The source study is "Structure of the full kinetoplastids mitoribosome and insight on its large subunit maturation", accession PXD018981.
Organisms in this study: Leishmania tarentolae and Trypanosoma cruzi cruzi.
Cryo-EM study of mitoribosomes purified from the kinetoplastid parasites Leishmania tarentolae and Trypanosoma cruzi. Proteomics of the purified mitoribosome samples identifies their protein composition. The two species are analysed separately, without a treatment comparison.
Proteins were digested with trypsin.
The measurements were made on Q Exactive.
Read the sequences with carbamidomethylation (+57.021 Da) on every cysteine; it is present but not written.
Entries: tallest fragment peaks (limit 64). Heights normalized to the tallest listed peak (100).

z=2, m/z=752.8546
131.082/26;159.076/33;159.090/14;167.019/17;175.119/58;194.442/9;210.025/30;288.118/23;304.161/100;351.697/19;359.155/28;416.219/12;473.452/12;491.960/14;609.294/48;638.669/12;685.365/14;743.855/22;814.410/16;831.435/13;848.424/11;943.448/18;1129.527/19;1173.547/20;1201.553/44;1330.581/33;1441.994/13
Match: SAEAWEEIREER - confident, 99%
Modified residues: none
Theoretical neutral mass: 1503.6954 Da
Precursor error: -0.5 ppm
Intensity explained: 80%
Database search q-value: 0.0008
Precursor neutral mass: 1503.695 Da
Order taken from the database: S1-A2, W5-E6, E7-E10
Peak labels:
ion	m/z
a2	131.08
b2	159.08
immonium W	159.09
y1	175.12
b3	288.12
y2	304.16
b4	359.16
y6^2	416.22
y9^2	609.29
y5-NH3	685.37
precursor-H2O^2	743.86
y6-NH3	814.41
y6	831.44
y7-NH3	943.45
y8-NH3	1129.53
a10	1173.55
b10	1201.55
b11	1330.58